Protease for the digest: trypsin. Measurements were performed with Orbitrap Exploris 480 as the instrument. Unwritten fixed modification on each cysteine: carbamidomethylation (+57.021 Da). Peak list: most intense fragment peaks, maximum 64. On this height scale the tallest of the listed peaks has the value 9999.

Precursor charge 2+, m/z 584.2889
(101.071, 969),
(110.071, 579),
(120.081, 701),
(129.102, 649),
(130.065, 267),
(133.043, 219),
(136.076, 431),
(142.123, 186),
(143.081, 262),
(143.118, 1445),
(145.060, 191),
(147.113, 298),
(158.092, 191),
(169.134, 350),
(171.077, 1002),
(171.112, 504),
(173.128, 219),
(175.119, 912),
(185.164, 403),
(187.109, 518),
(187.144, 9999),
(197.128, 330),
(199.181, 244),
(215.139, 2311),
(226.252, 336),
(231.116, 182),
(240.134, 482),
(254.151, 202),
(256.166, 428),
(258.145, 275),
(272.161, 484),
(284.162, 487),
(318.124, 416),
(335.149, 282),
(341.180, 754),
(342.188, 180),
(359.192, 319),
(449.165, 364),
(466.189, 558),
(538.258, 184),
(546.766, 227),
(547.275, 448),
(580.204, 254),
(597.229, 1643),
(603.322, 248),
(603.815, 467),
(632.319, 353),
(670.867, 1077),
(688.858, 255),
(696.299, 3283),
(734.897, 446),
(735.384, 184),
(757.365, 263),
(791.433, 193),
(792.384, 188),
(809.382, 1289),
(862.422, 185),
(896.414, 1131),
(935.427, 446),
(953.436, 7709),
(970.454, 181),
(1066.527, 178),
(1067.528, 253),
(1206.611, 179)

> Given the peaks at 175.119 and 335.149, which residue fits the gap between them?
For a gap of 160.030, the match is cysteine (C) with carbamidomethylation, with residue mass 160.031.

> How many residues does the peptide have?
The peptide is 10 residues long.

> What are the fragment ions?
175.119 -> y1 +R; 335.149 -> y2 +C; 466.189 -> y3 +M; 597.229 -> y4 +M; 696.299 -> y5 +V; 809.382 -> y6 +I; 896.414 -> y7 +S; 953.436 -> y8 +G; 1066.527 -> y9 +L; 215.139 -> b2 +TL; 272.161 -> b3 +G; 359.192 -> b4 +S; 158.092 -> y1-17; 318.124 -> y2-17; 449.165 -> y3-17; 580.204 -> y4-17; 935.427 -> y8-18; 197.128 -> b2-18; 254.151 -> b3-18; 341.180 -> b4-18; 187.144 -> a2; 143.118 -> internal-LG-28; 145.060 -> internal-GS; 171.112 -> internal-LG; 231.116 -> internal-VM; 240.134 -> internal-LGS-18; 258.145 -> internal-LGS; 133.043 -> C(cam) immonium

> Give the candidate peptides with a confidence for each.
TLGSIVMMCR (very strong, 99%)

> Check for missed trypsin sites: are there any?
No, none.

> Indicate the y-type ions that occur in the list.
y1, y2, y3, y4, y5, y6, y7, y8 and y9.

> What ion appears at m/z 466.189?
m/z 466.189 corresponds to y3, i.e. the last 3 residues (MCR), charge 1+.

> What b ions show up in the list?
b2, b3 and b4.